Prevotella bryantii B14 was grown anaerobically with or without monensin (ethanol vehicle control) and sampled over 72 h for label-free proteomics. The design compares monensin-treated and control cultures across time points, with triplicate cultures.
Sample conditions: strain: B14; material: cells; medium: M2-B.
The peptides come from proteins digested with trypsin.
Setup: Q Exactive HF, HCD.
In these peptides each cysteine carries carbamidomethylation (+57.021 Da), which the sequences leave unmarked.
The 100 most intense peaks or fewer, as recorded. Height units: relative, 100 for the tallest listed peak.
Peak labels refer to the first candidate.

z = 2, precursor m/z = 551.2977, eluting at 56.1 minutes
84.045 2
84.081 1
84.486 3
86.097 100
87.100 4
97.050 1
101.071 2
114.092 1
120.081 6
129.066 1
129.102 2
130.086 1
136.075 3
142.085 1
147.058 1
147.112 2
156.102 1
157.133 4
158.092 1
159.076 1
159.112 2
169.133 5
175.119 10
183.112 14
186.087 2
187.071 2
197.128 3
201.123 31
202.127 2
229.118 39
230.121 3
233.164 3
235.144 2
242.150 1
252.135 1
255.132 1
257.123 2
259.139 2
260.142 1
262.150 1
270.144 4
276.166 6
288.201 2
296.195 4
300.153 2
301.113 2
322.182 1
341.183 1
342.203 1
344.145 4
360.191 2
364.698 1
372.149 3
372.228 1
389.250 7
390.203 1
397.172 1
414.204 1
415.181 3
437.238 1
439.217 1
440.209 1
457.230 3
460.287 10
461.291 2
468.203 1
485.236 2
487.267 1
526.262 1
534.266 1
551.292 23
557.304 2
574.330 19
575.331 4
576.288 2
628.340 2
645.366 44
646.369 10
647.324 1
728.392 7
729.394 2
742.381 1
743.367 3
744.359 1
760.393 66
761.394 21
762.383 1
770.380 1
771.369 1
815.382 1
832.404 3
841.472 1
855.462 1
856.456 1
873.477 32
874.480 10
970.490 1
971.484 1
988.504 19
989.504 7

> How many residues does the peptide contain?
10 residues long.

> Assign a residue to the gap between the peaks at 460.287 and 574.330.
Observed difference: 114.043. Matching residue: asparagine (N). Residue mass: 114.043.

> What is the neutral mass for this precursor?
That works out to 1100.581 Da: (m/z − 1.00728) × 2.

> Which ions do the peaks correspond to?
175.119	y1+
276.166	y2+
389.250	y3+
460.287	y4+
574.330	y5+
645.366	y6+
760.393	y7+
873.477	y8+
437.238	y8++
988.504	y9+
229.118	b2+
342.203	b3+
457.230	b4+
158.092	y1-NH3+
259.139	y2-NH3+
557.304	y5-NH3+
628.340	y6-NH3+
742.381	y7-H2O+
743.367	y7-NH3+
855.462	y8-H2O+
856.456	y8-NH3+
970.490	y9-H2O+
971.484	y9-NH3+
439.217	b4-H2O+
201.123	a2+
159.076	internal DA-CO
186.087	internal AN
187.071	internal DA
257.123	internal ANA
300.153	internal IDA
301.113	internal DAN
344.145	internal DID
372.149	internal DANA
415.181	internal DIDA
86.097	immonium L/I
87.100	immonium L/I isotope
202.127	a2+ isotope
230.121	b2+ isotope
461.291	y4+ isotope
575.331	y5+ isotope
646.369	y6+ isotope
761.394	y7+ isotope
874.480	y8+ isotope
989.504	y9+ isotope

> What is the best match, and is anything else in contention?
LDIDANALTR - very high

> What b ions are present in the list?
b2, b3 and b4.

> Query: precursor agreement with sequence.
The expected m/z is 551.2986, making the error -1.6 ppm.

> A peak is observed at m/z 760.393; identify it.
m/z 760.393 corresponds to y7+, i.e. the last 7 residues (DANALTR), charge 1+.